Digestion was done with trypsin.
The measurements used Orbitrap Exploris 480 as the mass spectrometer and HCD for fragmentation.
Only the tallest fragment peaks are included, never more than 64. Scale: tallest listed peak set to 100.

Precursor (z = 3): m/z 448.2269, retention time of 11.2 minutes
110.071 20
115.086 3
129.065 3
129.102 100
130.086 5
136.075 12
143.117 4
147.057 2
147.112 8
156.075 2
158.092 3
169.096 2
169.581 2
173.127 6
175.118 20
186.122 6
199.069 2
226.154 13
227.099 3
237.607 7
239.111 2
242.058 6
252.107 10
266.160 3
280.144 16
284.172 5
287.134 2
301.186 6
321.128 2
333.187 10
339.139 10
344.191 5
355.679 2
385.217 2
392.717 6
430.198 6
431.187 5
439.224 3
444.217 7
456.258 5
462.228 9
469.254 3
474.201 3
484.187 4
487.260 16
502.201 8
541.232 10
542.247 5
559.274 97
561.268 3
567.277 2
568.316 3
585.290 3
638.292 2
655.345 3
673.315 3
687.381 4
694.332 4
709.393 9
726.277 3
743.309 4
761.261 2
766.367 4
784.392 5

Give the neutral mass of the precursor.
1341.659 Da, i.e. (m/z − 1.00728) × 3.

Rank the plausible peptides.
ESARDPKPEASR (prob. 0.99)

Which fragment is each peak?
158.092 y1-NH3, 175.118 y1, 199.069 b2-H2O, 280.144 y5^2, 333.187 y3, 344.191 y6^2, 392.717 y7^2, 444.217 b4, 462.228 y4, 541.232 b5-H2O, 638.292 b6-H2O, 687.381 y6, 784.392 b7

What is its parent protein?
Death-inducer obliterator 1 (DIDO1, Q9BTC0), residues 2219 to 2230.